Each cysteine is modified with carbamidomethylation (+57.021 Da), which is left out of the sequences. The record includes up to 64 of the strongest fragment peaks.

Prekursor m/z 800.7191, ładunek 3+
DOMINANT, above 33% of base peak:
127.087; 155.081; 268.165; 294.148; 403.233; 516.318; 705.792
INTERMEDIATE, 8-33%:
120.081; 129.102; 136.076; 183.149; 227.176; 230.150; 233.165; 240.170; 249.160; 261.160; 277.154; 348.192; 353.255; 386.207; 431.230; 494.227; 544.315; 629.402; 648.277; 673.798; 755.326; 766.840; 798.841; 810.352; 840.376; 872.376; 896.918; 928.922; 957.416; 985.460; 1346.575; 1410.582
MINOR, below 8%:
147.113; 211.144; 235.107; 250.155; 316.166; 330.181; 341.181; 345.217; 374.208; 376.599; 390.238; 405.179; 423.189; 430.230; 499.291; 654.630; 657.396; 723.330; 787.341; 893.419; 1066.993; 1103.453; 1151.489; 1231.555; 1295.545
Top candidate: GPLYLLFSVN(deam)GSGHFCGVAEM(ox)K 99%
Modifications: deamidation on N10 and oxidation on M21 | Cleavages seen: 16 of 21 | From protein: YTH domain-containing family protein 3 (Ythdf3, Q8BYK6) | Protein's organism: Mus musculus
Fragment annotation: imm F (120.081); a2 (127.087); y1-H2O (129.102); imm Y (136.076); y1 (147.113); b2 (155.081); internal PL-CO (183.149); internal PL (211.144); internal LL (227.176); y2-CH4SO (230.150); internal LF-CO (233.165); internal FS (235.107); a3 (240.170); internal LY-CO (249.160); b3-H2O (250.155); internal LF (261.160); b3 (268.165); internal LY (277.154); y2 (294.148); internal LFS-H2O (330.181); internal LFS (348.192); internal PLY (374.208); internal LYL (390.238); a4 (403.233); y3-H2O (405.179); y3 (423.189); y4-CH4SO (430.230); b4 (431.230); y4 (494.227); a5 (516.318); b5 (544.315); a6 (629.402); y12++ (648.277); b6 (657.396); y13-CH4SO++ (673.798); y13++ (705.792); y14-CH4SO++ (723.330); y14++ (755.326); y15-CH4SO++ (766.840); y15++ (798.841); y7 (810.352); y16-CH4SO++ (840.376); y16++ (872.376); y8-CH4SO (893.419); y17-CH4SO++ (896.918); y17++ (928.922); y8 (957.416); y18++ (985.460); y19++ (1066.993); y10 (1151.489); y12-CH4SO (1231.555); y12 (1295.545); y13-CH4SO (1346.575); y13 (1410.582)

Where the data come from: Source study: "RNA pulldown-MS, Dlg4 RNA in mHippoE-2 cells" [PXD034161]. The sample was prepared from Mus musculus. Experimental condition: strain: mHippoE-2; material: hippocampal cell line lysate; extract: RNA pulldown, streptavidin-agarose, biotin elution. Proteins were proteolysed with trypsin. The mass spectrometer used for acquisition was Q Exactive HF.